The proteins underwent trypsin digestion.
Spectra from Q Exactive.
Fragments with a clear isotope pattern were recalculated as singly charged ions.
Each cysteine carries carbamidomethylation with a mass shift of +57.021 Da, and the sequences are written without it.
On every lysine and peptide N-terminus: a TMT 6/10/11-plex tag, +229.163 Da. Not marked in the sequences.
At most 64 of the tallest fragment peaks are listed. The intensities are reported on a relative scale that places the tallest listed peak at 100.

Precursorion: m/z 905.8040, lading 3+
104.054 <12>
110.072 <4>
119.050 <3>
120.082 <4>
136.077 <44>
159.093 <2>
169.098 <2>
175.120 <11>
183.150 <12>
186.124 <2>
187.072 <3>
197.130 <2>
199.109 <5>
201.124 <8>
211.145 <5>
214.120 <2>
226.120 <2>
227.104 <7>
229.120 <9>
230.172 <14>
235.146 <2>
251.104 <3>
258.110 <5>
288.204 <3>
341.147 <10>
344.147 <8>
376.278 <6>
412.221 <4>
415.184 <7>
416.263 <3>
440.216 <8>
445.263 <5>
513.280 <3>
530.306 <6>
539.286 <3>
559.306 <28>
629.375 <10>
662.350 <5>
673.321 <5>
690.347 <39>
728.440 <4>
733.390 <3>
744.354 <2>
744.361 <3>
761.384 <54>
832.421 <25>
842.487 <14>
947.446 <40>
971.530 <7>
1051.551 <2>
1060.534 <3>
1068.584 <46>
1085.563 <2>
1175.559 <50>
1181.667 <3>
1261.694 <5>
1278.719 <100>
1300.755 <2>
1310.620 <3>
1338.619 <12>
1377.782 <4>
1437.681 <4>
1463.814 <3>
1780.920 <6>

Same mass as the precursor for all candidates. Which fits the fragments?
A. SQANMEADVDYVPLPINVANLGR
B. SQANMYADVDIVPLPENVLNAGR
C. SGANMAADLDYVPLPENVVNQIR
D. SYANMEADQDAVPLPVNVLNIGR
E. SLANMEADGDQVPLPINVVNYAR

Candidate C: SGANMAADLDYVPLPENVVNQIR.

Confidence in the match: confident
Assigned peaks:
1278.719  y11
761.384  b6
1175.559  b10
1068.584  y9
136.077  immonium Y
947.446  b8
690.347  b5
559.306  b4
832.421  b7
230.172  tag ion
842.487  y7
183.150  internal PL-CO
104.054  immonium M
1338.619  b11
175.120  y1
341.147  internal PEN
629.375  y5
229.120  internal DL
344.147  internal DLD
201.124  internal DL-CO
440.216  internal PENV
227.104  internal PE
971.530  y8
415.184  internal ADLD
530.306  y4
258.110  internal AAD
199.109  internal PE-CO
211.145  internal PL
1261.694  y11-NH3
662.350  a5
445.263  b3
673.321  b5-NH3
1437.681  b12
728.440  y6
1377.782  y12
1060.534  b9
539.286  internal PENVV
1181.667  y10
187.072  internal AD
288.204  y2
416.263  y3
513.280  y4-NH3
733.390  a6
197.130  internal VP
186.124  internal NV-CO
1051.551  y9-NH3
214.120  internal NV
744.354  b6-NH3